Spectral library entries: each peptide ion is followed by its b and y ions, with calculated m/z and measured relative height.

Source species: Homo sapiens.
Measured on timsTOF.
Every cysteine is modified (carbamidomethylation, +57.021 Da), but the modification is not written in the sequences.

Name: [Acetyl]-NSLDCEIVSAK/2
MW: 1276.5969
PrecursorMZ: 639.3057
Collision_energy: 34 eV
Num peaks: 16
244.0928 23 b2+
305.1819 96 y3+
357.1768 13 b3+
404.2504 25 y4+
472.2038 13 b4+
517.3344 10 y5+
632.2344 22 b5+
646.3770 8 y6+
761.2770 22 b6+
806.4077 16 y7+
874.3611 14 b7+
921.4346 100 y8+
1034.5187 40 y9+
1060.4615 17 b9+
1121.5507 19 y10+
1131.4987 13 b10+

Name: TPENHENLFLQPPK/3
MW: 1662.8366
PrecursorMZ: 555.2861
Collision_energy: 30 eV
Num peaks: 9
341.2183 46 y3+
582.3610 24 y5+
611.8326 38 y10++
668.8541 64 y11++
729.4294 46 y6+
781.9017 100 y13++
822.3376 55 b7+
956.5564 31 y8+
1085.5990 70 y9+

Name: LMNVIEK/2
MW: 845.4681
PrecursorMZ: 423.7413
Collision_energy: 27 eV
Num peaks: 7
276.1554 53 y2+
359.1747 56 b3+
389.2395 58 y3+
458.2432 38 b4+
488.3079 16 y4+
602.3508 74 y5+
733.3913 100 y6+

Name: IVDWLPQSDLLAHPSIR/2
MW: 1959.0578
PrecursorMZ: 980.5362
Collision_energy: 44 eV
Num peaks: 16
328.1867 100 b3+
375.2350 35 y3+
472.2878 77 y4+
514.2660 46 b4+
609.3467 43 y5+
627.3501 65 b5+
680.3839 47 y6+
724.4028 70 b6+
852.4614 31 b7+
939.4935 32 b8+
1054.5204 51 b9+
1167.6045 46 b10+
1333.7223 52 y12+
1351.7256 35 b12+
1488.7845 38 b13+
1585.8373 26 b14+

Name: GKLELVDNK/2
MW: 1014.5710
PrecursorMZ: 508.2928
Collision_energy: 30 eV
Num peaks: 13
261.1557 34 y2+
299.2078 48 b3+
376.1827 33 y3+
428.2504 33 b4+
475.2511 41 y4+
541.3344 17 b5+
588.3351 41 y5+
640.4028 20 b6+
717.3777 64 y6+
755.4298 27 b7+
830.4618 100 y7+
869.4727 13 b8+
958.5568 18 y8+

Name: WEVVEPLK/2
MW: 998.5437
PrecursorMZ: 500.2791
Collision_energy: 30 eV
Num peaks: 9
260.1969 28 y2+
316.1292 100 b2+
357.2496 96 y3+
415.1976 36 b3+
486.2922 52 y4+
585.3607 56 y5+
684.4291 50 y6+
813.4716 27 y7+
853.4454 35 b7+

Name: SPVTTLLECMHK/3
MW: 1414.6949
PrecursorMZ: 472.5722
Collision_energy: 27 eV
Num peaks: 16
284.1605 47 b3+
284.1717 25 y2+
385.2082 47 b4+
415.2122 48 y3+
465.7304 77 y7++
486.2558 37 b5+
566.7781 61 y9++
575.2429 100 y4+
599.3399 42 b6+
616.3123 46 y10++
704.2855 46 y5+
712.4240 33 b7+
817.3695 34 y6+
930.4536 39 y7+
1031.5012 48 y8+
1132.5377 32 b10+

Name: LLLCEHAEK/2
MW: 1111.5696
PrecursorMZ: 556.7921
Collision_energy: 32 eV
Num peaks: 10
227.1754 37 b2+
340.2595 18 b3+
347.1925 10 y3+
484.2514 20 y4+
613.2940 60 y5+
773.3246 37 y6+
837.4287 16 b7+
886.4088 100 y7+
966.4713 16 b8+
999.4928 23 y8+

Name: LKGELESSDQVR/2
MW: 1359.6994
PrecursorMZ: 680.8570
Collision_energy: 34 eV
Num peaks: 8
242.1863 100 b2+
541.3344 59 b5+
670.3770 37 b6+
691.3369 66 y6+
820.3795 78 y7+
933.4636 29 y8+
1062.5062 78 y9+
1119.5277 98 y10+

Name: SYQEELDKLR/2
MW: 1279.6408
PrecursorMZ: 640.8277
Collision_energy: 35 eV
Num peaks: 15
251.1026 46 b2+
288.2030 39 y2+
379.1612 49 b3+
416.2980 45 y3+
508.2038 36 b4+
531.3250 24 y4+
637.2464 41 b5+
644.4090 36 y5+
750.3304 19 b6+
773.4516 59 y6+
865.3574 33 b7+
902.4942 100 y7+
1030.5527 44 y8+
1106.5364 22 b9+
1193.6161 26 y9+